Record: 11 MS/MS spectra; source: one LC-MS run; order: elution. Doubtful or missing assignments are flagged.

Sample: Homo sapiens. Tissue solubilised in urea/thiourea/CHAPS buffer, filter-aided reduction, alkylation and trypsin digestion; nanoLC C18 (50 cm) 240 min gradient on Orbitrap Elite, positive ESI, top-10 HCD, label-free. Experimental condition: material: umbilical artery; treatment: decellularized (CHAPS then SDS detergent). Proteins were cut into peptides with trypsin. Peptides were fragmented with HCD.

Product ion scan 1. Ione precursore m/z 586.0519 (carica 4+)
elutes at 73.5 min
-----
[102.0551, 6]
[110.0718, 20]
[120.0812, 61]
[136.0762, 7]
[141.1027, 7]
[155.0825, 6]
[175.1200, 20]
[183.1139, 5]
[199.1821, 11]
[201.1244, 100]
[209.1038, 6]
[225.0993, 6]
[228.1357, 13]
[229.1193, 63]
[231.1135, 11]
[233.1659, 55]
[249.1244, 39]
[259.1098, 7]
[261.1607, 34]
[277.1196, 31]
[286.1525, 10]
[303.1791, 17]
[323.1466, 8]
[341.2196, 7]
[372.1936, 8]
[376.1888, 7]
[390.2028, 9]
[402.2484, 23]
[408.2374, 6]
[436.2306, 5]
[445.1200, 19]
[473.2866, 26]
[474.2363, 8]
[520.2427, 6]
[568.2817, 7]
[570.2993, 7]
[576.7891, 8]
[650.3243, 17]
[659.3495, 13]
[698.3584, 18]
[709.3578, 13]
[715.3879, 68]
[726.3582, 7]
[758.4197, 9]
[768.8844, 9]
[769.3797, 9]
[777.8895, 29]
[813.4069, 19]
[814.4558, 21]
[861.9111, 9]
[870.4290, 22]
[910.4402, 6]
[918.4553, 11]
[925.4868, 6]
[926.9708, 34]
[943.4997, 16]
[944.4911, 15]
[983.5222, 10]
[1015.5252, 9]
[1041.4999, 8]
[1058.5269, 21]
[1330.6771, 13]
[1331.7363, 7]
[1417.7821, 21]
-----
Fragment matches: 175.12 [y1 +R] | 303.18 [y2 +Q] | 402.25 [y3 +V] | 473.29 [y4 +A] | 715.39 [y6 +QN] | 814.46 [y7 +V] | 943.50 [y8 +E] | 1058.53 [y9 +D] | 1330.68 [y11 +SK[Carbamidomethyl]] | 709.36 [y12++ +S] | 777.89 [y13++ +H] | 813.41 [y14++ +A] | 870.43 [y15++ +N] | 926.97 [y16++ +L] | 983.52 [y17++ +L] | 229.12 [b2 +VE] | 376.19 [b3 +F] | 286.15 [y2-NH3] | 570.30 [y5-NH3] | 698.36 [y6-NH3] | 925.49 [y8-H2O] | 1041.50 [y9-NH3] | 768.88 [y13-H2O++] | 769.38 [y13-NH3++] | 861.91 [y15-NH3++] | 918.46 [y16-NH3++] | 201.12 [a2] | 209.10 [int(AH)] | 225.10 [int(HS)] | 228.14 [int(LN)] | 233.17 [int(FL-CO)] | 249.12 [int(EF-CO)] | 259.11 [int(EF-H2O)] | 261.16 [int(FL)] | 277.12 [int(EF)] | 323.15 [int(NAH)] | 341.22 [int(LLN)] | 372.19 [int(EFL-H2O)] | 390.20 [int(EFL)] | 436.23 [int(LNAH)] | 102.06 [E immonium] | 110.07 [H immonium] | 120.08 [F immonium] | 944.49 [y8 13C]
Candidate: VEFLLNAHSSK[Carbamidomethyl]DEVQNAVQR
Est. probability: 0.70
Alternatives: -
Precursor neutral mass: 2340.178 Da

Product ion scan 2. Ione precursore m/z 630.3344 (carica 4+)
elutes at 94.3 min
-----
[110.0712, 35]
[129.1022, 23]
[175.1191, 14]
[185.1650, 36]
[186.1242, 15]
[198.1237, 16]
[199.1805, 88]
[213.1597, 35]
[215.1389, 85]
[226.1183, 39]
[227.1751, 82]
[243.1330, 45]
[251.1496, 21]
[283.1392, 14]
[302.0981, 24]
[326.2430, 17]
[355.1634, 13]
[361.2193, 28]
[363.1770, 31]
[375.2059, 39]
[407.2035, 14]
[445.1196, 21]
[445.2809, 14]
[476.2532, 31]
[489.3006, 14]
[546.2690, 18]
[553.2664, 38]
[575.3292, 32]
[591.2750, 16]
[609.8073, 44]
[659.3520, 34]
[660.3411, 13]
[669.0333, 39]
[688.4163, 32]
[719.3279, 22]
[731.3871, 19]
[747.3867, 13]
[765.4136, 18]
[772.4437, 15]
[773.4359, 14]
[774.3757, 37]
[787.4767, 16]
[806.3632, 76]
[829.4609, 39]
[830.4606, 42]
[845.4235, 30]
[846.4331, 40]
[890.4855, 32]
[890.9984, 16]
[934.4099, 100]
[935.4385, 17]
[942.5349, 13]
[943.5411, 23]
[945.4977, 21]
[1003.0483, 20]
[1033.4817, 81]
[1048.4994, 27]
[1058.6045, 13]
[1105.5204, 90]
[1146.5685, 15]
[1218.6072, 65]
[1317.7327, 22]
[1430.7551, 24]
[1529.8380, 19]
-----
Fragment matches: 175.12 [y1 +R] | 361.22 [y3 +VS] | 476.25 [y4 +D] | 591.28 [y5 +D] | 719.33 [y6 +Q] | 806.36 [y7 +S] | 1048.50 [y9 +GK[Carbamidomethyl]] | 1105.52 [y10 +G] | 553.27 [y10++] | 1218.61 [y11 +L] | 609.81 [y11++] | 659.35 [y12++ +V] | 1430.76 [y13 +L] | 1529.84 [y14 +V] | 765.41 [y14++] | 890.49 [y16++ +HL] | 1003.05 [y18++ +PQ] | 669.03 [y18+++] | 243.13 [b2 +IE] | 945.50 [y17-H2O++] | 215.14 [a2] | 185.17 [int(LV-CO)] | 198.12 [int(PQ-CO)] | 213.16 [int(LV)] | 226.12 [int(PQ)] | 251.15 [int(HL)] | 302.10 [int(EDG)] | 326.24 [int(LVL)] | 363.18 [int(PQH)] | 575.33 [int(PQHLV)] | 688.42 [int(PQHLVL)] | 110.07 [H immonium] | 891.00 [y16++ 13C]
Candidate: IEDGVPQHLVLVLGGK[Carbamidomethyl]SQDDVSR
Est. probability: 0.75
Alternatives: -
Precursor neutral mass: 2517.308 Da

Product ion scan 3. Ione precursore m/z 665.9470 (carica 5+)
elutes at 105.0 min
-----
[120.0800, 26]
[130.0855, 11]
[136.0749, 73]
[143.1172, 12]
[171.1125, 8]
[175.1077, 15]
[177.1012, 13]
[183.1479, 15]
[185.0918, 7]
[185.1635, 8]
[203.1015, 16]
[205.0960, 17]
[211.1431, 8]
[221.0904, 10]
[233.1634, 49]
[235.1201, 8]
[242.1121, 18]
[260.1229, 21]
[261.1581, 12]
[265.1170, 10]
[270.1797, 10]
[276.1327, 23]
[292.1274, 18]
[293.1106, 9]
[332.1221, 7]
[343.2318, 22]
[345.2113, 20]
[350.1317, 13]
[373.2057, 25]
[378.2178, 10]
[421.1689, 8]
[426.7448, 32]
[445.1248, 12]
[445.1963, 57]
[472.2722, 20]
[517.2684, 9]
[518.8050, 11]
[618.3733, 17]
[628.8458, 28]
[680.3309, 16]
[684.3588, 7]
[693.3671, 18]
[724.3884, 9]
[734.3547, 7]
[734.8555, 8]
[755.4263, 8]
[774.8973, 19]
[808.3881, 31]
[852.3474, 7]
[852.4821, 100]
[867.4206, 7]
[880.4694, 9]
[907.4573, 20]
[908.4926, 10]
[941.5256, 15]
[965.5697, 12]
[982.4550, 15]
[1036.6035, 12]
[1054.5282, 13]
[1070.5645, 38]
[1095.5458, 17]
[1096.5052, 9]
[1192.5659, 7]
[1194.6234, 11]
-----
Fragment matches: 517.27 [y13+++] | 880.47 [y15++ +PI] | 203.10 [b2 +TT] | 260.12 [b3 +G] | 373.21 [b4 +I] | 472.27 [b5 +V] | 734.35 [b15++] | 185.09 [b2-H2O] | 242.11 [b3-H2O] | 175.11 [a2] | 345.21 [a4] | 270.18 [int(GIV)] | 292.13 [int(GYA)] | 332.12 [int(YEG-H2O)] | 350.13 [int(YEG)] | 421.17 [int(EGYA)] | 136.07 [Y immonium] | 734.86 [b15++ 13C]
Candidate: TTGIVLDSGDGVTHNVPIYEGYALPHAIM[Oxidation]RL
Est. probability: 0.30
Alternatives: TTGIVLDSGDGVTHNVPIYEGYALP[Oxidation]HAIMRL, 0.15; TTGIVLDSGDGVTHNVP[Oxidation]IYEGYALPHAIMRL, 0.15
Precursor neutral mass: 3324.699 Da

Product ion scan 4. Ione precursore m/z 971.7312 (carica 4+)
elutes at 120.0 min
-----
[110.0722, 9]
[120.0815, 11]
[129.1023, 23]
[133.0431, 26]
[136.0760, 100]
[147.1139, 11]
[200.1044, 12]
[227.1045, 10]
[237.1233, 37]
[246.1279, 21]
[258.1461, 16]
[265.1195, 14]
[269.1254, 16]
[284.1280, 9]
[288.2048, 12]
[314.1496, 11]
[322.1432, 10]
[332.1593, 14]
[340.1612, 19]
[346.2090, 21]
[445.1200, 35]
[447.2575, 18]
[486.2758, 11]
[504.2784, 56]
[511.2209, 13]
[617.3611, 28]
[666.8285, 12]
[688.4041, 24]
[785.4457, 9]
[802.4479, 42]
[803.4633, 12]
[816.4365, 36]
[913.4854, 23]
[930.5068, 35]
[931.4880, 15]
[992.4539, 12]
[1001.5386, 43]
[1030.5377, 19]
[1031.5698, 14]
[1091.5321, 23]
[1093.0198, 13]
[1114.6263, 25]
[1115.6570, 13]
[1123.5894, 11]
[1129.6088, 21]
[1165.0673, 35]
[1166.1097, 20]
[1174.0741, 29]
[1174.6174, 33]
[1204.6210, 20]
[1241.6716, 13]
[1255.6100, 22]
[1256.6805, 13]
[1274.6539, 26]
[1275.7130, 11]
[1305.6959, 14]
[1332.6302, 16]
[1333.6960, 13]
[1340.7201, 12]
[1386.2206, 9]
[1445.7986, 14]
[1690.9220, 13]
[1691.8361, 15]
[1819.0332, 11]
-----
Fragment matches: 147.11 [y1 +K] | 346.21 [y3 +AQ] | 447.26 [y4 +T] | 504.28 [y5 +G] | 617.36 [y6 +L] | 688.40 [y7 +A] | 802.45 [y8 +N] | 930.51 [y9 +Q] | 1001.54 [y10 +A] | 1114.63 [y11 +L] | 1274.65 [y12 +C[Carbamidomethyl]] | 931.49 [y27+++] | 265.12 [b2 +TY] | 322.14 [b3 +G] | 1332.63 [b12] | 666.83 [b12++] | 1174.07 [b23++] | 1255.61 [b24++ +Y] | 129.10 [y1-H2O] | 258.15 [y2-NH3] | 486.28 [y5-H2O] | 913.49 [y9-NH3] | 1123.59 [y22-H2O++] | 1165.07 [b23-H2O++] | 237.12 [a2] | 200.10 [int(AQ)] | 314.15 [int(AQN)] | 110.07 [H immonium] | 133.04 [C(cam) immonium] | 136.08 [Y immonium] | 803.46 [y8 13C]
Candidate: TYGLM[Oxidation]DSHAVLQISSAKPSDAGTYVC[Carbamidomethyl]LAQNALGTAQK picked at isotope +1
Est. probability: 0.90
Alternatives: -
Modified residues: oxidation on M5 and carbamidomethylation on C26
Intensity explained: 59%
Cleavages seen: 17 of 36
Protein: Basement membrane-specific heparan sulfate proteoglycan core protein (HSPG2, P98160)
Residues: 3160-3196
Precursor neutral mass: 3882.896 Da (M+1 peak)

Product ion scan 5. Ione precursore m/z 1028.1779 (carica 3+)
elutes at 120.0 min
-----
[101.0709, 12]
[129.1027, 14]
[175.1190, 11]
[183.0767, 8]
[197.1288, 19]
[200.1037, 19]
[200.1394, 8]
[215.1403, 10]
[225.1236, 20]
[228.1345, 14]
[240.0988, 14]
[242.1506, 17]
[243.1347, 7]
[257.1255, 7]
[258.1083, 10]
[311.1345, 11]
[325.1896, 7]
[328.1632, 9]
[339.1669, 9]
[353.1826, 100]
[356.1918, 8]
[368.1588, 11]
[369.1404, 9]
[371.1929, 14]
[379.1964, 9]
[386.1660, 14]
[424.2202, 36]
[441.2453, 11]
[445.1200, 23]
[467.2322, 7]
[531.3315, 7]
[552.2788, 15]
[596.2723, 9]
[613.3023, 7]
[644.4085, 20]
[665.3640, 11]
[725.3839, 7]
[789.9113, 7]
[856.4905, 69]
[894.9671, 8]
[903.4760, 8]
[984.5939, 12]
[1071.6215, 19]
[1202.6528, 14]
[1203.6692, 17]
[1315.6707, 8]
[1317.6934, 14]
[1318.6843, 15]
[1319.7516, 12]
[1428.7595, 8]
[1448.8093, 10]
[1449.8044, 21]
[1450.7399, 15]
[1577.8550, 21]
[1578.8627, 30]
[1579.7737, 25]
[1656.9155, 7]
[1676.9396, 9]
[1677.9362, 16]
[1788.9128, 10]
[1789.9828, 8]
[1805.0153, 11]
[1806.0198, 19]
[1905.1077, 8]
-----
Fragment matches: 175.12 [y1 +R] | 531.33 [y5] | 644.41 [y6 +L] | 856.49 [y8 +PD] | 984.59 [y9 +K] | 1071.62 [y10 +S] | 1202.65 [y11 +M] | 1317.69 [y12 +D] | 243.13 [b2 +EL] | 371.19 [b3 +Q] | 225.12 [b2-H2O] | 353.18 [b3-H2O] | 424.22 [b4-H2O] | 552.28 [b5-H2O] | 665.36 [b6-H2O] | 215.14 [a2] | 328.16 [int(QAQ)] | 339.17 [int(QQ[Ammonia-loss]V)] | 368.16 [int(QEQ-H2O)] | 369.14 [int(EQQ[Ammonia-loss])] | 386.17 [int(QEQ)] | 441.25 [int(LQAQ)] | 467.23 [int(QQ[Ammonia-loss]VQ)] | 101.07 [Q immonium] | 1203.67 [y11 13C] | 1318.68 [y12 13C]
Candidate: ELQAQLQEQQ[Ammonia-loss]VQVEMDMSKPDLTAALR
Est. probability: 0.10
Alternatives: ELQAQLQ[Ammonia-loss]EQQVQVEMDMSKPDLTAALR, 0.10; ELQAQLQEQ[Ammonia-loss]QVQVEMDMSKPDLTAALR, 0.10; ELQAQLQEQQVQ[Ammonia-loss]VEMDMSKPDLTAALR, 0.10
Precursor neutral mass: 3081.512 Da

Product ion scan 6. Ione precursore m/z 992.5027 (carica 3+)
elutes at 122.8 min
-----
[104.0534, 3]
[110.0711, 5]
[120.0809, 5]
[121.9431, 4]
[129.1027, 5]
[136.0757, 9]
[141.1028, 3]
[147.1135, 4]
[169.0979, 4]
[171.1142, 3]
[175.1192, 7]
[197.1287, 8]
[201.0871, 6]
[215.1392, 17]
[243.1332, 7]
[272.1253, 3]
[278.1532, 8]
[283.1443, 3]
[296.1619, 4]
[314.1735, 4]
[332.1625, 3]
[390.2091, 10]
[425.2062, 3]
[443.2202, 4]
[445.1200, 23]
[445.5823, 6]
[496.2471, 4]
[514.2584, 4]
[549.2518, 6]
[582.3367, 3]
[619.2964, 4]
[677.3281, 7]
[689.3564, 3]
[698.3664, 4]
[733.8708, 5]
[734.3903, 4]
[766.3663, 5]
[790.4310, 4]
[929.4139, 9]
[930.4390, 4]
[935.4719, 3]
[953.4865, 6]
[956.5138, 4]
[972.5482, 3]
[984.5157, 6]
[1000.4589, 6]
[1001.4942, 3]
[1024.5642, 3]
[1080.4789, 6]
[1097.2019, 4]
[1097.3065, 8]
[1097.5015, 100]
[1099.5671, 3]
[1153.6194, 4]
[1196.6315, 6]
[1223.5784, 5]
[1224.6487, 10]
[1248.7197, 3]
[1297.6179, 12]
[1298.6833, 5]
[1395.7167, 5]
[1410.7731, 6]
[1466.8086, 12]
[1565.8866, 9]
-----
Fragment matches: 175.12 [y1 +R] | 390.21 [y3 +SQ] | 619.30 [y5 +ND] | 766.37 [y6 +F] | 929.41 [y7 +Y] | 1000.46 [y8 +A] | 1097.50 [y9 +P] | 549.25 [y9++] | 1297.62 [y11 +TV] | 677.33 [b6] | 790.43 [b7 +L] | 984.52 [b9 +GH] | 1395.72 [b13] | 698.37 [b13++] | 733.87 [b14++ +A] | 1080.48 [y9-NH3] | 689.36 [b13-H2O++] | 141.10 [int(PA-CO)] | 169.10 [int(PA)] | 171.11 [int(LG)] | 197.13 [int(PV)] | 215.14 [int(IT)] | 332.16 [int(PAY)] | 582.34 [int(PVTNAV)] | 110.07 [H immonium] | 120.08 [F immonium] | 136.08 [Y immonium]
Candidate: E[Methyl]TAE[Methyl]AFLGHPVTNAVITVPAYFNDSQR
Est. probability: 0.35
Alternatives: -
Precursor neutral mass: 2974.486 Da

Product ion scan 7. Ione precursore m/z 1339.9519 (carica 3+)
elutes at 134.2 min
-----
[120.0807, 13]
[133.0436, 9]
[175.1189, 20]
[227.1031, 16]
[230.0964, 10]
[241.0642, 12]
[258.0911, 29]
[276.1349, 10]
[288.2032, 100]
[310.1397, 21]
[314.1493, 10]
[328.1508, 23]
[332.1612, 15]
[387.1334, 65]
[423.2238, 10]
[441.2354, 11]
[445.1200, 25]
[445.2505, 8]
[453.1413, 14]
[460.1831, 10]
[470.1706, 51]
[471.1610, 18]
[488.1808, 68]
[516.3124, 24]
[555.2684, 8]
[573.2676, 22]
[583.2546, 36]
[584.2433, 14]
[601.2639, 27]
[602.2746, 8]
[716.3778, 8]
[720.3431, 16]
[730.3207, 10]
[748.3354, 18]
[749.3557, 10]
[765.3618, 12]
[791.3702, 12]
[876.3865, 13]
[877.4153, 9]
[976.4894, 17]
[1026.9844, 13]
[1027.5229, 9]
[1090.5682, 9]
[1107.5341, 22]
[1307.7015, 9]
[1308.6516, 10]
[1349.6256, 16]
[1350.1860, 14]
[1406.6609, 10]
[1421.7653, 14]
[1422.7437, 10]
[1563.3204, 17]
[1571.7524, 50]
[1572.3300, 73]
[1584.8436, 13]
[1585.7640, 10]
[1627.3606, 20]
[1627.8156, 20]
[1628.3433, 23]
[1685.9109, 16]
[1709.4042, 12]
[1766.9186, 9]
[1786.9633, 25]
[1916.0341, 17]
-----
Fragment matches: 175.12 [y1 +R] | 288.20 [y2 +I] | 516.31 [y4 +ID] | 791.37 [y6 +C[Carbamidomethyl]D] | 976.49 [y7 +K[Carbamidomethyl]] | 1107.53 [y8 +M] | 1026.98 [y16++] | 1349.63 [y23++] | 1571.75 [y27++] | 258.09 [b2 +C[Carbamidomethyl]P] | 387.13 [b3 +E] | 488.18 [b4 +T] | 601.26 [b5 +L] | 748.34 [b6 +F] | 876.39 [b7 +Q] | 470.17 [b4-H2O] | 583.25 [b5-H2O] | 730.32 [b6-H2O] | 133.04 [a1] | 230.10 [a2] | 460.18 [a4] | 573.27 [a5] | 720.34 [a6] | 227.10 [int(PE)] | 276.13 [int(FQ)] | 310.14 [int(PET-H2O)] | 314.15 [int(PSF-H2O)] | 328.15 [int(PET)] | 332.16 [int(PSF)] | 441.24 [int(PETL)] | 445.25 [int(PSFI)] | 120.08 [F immonium] | 602.27 [b5 13C]
Candidate: C[Carbamidomethyl]PETLFQPSFIGMESAGIHETTYNSIMK[Carbamidomethyl]C[Carbamidomethyl]DIDIR
Est. probability: 0.40
Alternatives: -
Precursor neutral mass: 4016.834 Da

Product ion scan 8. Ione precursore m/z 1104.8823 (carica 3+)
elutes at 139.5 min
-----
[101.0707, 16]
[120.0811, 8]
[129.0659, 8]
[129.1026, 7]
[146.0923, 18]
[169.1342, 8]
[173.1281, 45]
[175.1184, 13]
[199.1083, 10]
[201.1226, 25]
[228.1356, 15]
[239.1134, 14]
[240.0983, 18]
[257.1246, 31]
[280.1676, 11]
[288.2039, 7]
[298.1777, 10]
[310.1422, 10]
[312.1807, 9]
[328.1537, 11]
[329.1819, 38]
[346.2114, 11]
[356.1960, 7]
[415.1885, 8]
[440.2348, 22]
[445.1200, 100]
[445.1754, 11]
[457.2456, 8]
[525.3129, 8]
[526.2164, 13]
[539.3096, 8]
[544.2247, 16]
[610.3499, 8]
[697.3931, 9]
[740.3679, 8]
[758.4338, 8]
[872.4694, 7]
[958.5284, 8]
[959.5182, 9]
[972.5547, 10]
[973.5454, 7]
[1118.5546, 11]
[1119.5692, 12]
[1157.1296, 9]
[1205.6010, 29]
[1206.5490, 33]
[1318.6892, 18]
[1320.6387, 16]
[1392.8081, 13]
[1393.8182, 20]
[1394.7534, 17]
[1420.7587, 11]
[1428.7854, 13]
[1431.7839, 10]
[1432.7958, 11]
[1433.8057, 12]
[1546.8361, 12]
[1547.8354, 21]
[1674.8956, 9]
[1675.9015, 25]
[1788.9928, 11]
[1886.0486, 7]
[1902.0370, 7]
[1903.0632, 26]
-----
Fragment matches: 175.12 [y1 +R] | 312.18 [y2 +H] | 440.23 [y3 +Q] | 539.31 [y4 +V] | 610.35 [y5 +A] | 958.53 [y8 +SNF] | 1118.55 [y9 +C[Carbamidomethyl]] | 1205.60 [y10 +S] | 1318.69 [y11 +L] | 1431.78 [y12 +L] | 201.12 [b2 +TV] | 329.18 [b3 +Q] | 457.25 [b4 +Q] | 740.37 [y6-NH3] | 1320.64 [y23-NH3++] | 173.13 [a2] | 280.17 [int(PVT-H2O)] | 298.18 [int(PVT)] | 310.14 [int(PTE-H2O)] | 328.15 [int(PTE)] | 356.20 [int(VQQ)] | 415.19 [int(PTES)] | 525.31 [int(PVTIN)] | 544.22 [int(PTESE)] | 101.07 [Q immonium] | 120.08 [F immonium] | 959.52 [y8 13C] | 1119.57 [y9 13C] | 1432.80 [y12 13C] | 1433.81 [y12 13C2]
Candidate: TVQQPTESEPVTINIQDLLSC[Carbamidomethyl]SNFAVQHR picked at isotope +1
Est. probability: 0.60
Alternatives: TVQQPTESEPVTIN[Deamidated]IQDLLSC[Carbamidomethyl]SNFAVQHR, 0.20; TVQQPTESEPVTINIQ[Deamidated]DLLSC[Carbamidomethyl]SNFAVQHR, 0.05
Protein: Matrilin-2 (MATN2, O00339)
Residues: 855-883
Precursor neutral mass: 3311.625 Da (M+1 peak)

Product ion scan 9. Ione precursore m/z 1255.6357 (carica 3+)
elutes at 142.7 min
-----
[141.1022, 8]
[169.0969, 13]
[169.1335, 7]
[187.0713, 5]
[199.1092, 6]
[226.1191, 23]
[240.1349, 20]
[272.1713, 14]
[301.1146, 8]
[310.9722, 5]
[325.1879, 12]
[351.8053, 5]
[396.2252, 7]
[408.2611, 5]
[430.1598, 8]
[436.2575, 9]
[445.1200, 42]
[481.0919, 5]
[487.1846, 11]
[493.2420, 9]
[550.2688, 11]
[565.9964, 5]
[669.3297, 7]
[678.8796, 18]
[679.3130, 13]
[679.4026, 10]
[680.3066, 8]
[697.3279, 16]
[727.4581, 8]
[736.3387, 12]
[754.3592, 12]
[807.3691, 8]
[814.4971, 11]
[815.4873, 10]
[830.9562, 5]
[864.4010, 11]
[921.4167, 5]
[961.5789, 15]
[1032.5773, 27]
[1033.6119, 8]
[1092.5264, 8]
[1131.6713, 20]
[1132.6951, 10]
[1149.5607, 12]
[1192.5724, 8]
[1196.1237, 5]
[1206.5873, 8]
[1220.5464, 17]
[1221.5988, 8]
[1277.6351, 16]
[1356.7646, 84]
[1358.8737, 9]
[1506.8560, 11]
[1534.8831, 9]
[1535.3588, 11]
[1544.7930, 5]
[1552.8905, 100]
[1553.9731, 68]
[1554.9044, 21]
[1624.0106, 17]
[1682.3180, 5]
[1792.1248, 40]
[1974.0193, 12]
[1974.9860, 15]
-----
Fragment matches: 272.17 [y2 +PR] | 727.46 [y7] | 814.50 [y8 +S] | 961.58 [y9 +F] | 1032.58 [y10 +A] | 1131.67 [y11 +V] | 1356.76 [y13 +PQ] | 678.88 [y13++] | 1552.89 [y15 +PV] | 301.11 [b3 +DGQ] | 430.16 [b4 +E] | 487.18 [b5 +G] | 697.33 [b7 +PI] | 754.36 [b8 +G] | 1534.88 [y15-H2O] | 679.31 [b7-H2O] | 680.31 [b7-NH3] | 736.34 [b8-H2O] | 669.33 [a7] | 141.10 [int(AP-CO)] | 169.10 [int(AP)] | 187.07 [int(EG)] | 226.12 [int(PQ)] | 240.13 [int(APA)] | 325.19 [int(VPQ)] | 396.23 [int(PQVA)] | 436.26 [int(PAAPV)] | 493.24 [int(PP[Oxidation]GPQ)] | 550.27 [int(PP[Oxidation]GPQG)] | 815.49 [y8 13C]
Candidate: DGQEGPIGPP[Oxidation]GPQGEQGVEGAPAAPVPQVAFSAALSLPR
Est. probability: 0.30
Alternatives: -
Precursor neutral mass: 3763.885 Da

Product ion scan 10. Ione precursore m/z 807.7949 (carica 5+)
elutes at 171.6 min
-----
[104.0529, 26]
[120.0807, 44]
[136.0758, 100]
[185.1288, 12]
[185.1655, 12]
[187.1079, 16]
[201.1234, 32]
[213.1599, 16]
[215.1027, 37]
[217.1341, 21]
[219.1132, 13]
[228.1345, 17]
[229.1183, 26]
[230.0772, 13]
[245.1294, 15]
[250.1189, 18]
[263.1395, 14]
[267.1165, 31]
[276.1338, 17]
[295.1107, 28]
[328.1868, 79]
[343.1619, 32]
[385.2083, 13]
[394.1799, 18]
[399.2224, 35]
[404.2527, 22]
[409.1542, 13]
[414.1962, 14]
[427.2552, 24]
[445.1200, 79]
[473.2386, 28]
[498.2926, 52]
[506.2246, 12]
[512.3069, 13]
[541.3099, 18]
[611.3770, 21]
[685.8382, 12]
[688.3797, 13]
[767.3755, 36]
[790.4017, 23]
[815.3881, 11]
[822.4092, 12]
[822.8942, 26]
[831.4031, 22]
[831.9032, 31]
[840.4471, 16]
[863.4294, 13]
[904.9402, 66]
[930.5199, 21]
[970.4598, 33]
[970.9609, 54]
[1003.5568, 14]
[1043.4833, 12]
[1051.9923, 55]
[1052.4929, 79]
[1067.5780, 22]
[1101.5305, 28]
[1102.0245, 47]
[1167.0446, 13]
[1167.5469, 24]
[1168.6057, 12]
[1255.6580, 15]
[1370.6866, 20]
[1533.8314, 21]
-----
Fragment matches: 404.25 [y4] | 541.31 [y5 +H] | 688.38 [y6 +F] | 930.52 [y8 +GK[Carbamidomethyl]] | 1067.58 [y9 +H] | 1255.66 [y11 +ST] | 1370.69 [y12 +D] | 685.84 [y12++] | 767.38 [y13++ +Y] | 831.40 [y14++ +Q] | 904.94 [y15++ +F] | 970.46 [y16++ +M] | 1051.99 [y17++ +Y] | 1101.53 [y18++ +V] | 1167.04 [y19++ +M] | 215.10 [b2 +VD] | 328.19 [b3 +I] | 427.26 [b4 +V] | 498.29 [b5 +A] | 611.38 [b6 +I] | 840.45 [b8 +ND] | 822.89 [y14-NH3++] | 1043.48 [y17-NH3++] | 187.11 [a2] | 185.13 [int(AI)] | 185.17 [int(IV-CO)] | 201.12 [int(TV)] | 213.16 [int(IV)] | 217.13 [int(PF-CO)] | 228.13 [int(IN)] | 229.12 [int(DI)] | 230.08 [int(ND)] | 245.13 [int(PF)] | 263.14 [int(VY)] | 267.12 [int(YM-CO)] | 276.13 [int(FQ)] | 295.11 [int(YM)] | 343.16 [int(IND)] | 394.18 [int(YMV)] | 399.22 [int(DIVA)] | 409.15 [int(NYM)] | 414.20 [int(AIND)] | 473.24 [int(DPFI)] | 506.22 [int(DLNY)] | 104.05 [M immonium] | 120.08 [F immonium] | 136.08 [Y immonium] | 831.90 [y14++ 13C] | 970.96 [y16++ 13C] | 1052.49 [y17++ 13C] | 1102.02 [y18++ 13C] | 1167.55 [y19++ 13C]
Candidate: VDIVAINDPFIDLNYMVYMFQYDSTHGK[Carbamidomethyl]FHGTVK
Est. probability: 0.70
Alternatives: -
Precursor neutral mass: 4033.938 Da

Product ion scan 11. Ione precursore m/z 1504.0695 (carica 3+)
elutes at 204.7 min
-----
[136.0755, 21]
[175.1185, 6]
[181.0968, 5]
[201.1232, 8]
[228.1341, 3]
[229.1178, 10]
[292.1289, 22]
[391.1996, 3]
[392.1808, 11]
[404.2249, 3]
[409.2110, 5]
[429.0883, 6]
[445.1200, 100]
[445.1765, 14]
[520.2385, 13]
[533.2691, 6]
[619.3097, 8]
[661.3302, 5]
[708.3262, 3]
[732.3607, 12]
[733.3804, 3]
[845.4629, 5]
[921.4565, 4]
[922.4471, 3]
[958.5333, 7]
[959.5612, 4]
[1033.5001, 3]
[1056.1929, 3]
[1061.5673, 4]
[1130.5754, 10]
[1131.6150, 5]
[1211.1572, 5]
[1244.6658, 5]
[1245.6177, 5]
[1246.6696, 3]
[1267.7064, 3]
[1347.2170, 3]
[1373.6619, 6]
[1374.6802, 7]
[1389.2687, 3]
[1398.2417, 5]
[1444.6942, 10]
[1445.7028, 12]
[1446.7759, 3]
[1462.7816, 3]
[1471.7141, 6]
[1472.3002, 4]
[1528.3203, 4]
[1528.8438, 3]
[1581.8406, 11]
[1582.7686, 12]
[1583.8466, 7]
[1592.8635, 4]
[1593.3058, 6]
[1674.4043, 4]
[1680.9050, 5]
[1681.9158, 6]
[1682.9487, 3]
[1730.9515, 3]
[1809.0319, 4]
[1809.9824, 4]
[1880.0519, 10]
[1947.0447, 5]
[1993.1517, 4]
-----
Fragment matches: 175.12 [y1 +R] | 404.22 [y3 +QT] | 533.27 [y4 +E] | 661.33 [y5 +Q] | 732.36 [y6 +A] | 845.46 [y7 +I] | 958.53 [y8 +I] | 1130.58 [y10 +GD] | 1245.62 [y11 +N[Deamidated]] | 1374.68 [y12 +E] | 1445.70 [y13 +A] | 1582.77 [y14 +H] | 1061.57 [y20++] | 1471.71 [y27++] | 1373.66 [y37+++] | 229.12 [b2 +DL] | 392.18 [b3 +Y] | 520.24 [b4 +Q] | 619.31 [b5 +V] | 921.46 [b8 +SNT] | 201.12 [a2] | 391.20 [int(YQV)] | 136.08 [Y immonium] | 922.45 [b8 13C]
Candidate: DLYQVSNTELYEIFTC[Carbamidomethyl]LGELGAIAQVHAEN[Deamidated]GDIIAQEQTR
Est. probability: 0.90
Alternatives: -
Modified residues: carbamidomethylation on C16 and deamidation on N30
Error: +4.9 ppm
Intensity explained: 38%
Cleavages seen: 19 of 39
Protein: Dihydropyrimidinase-related protein 3 (DPYSL3, Q14195)
Residues: 172-211
Precursor neutral mass: 4509.187 Da